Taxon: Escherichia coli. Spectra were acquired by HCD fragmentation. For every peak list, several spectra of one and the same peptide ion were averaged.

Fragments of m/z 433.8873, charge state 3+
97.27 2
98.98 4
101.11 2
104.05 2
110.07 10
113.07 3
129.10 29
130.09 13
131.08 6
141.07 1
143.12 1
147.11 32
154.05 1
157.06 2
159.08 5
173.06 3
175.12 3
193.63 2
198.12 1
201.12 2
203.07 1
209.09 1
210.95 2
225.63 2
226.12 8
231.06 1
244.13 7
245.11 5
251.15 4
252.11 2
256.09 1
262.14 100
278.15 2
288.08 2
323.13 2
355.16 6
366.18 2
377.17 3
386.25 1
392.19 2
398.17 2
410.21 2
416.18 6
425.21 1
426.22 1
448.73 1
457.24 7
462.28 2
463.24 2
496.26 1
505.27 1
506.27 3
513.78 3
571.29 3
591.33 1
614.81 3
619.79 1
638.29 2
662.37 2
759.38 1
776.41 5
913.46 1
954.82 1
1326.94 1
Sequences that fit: {"ASDLHNAKANMK": "confident"}
Modified residues: none
Theoretical neutral mass: 1298.6401 Da
Explained intensity: 42%
Bond coverage: 11 of 11
Taxon: Escherichia coli
Order not shown by the fragments: none
Matched peaks: 147.11 is y1 +K, 278.15 is y2 +M, 392.19 is y3 +N, 463.24 is y4 +A, 591.33 is y5 +K, 662.37 is y6 +A, 776.41 is y7 +N, 913.46 is y8 +H, 457.24 is y8(2+), 513.78 is y9(2+) +L, 571.29 is y10(2+) +D, 614.81 is y11(2+) +S, 159.08 is b2 +AS, 638.29 is b6, 129.10 is y1-18, 130.09 is y1-17, 759.38 is y7-17, 448.73 is y8-17(2+), 505.27 is y9-17(2+), 141.07 is b2-18, 256.09 is b3-18, 410.21 is b8-18(2+), 131.08 is a2, 366.18 is int. DLH, 101.11 is imm. K, 104.05 is imm. M, 110.07 is imm. H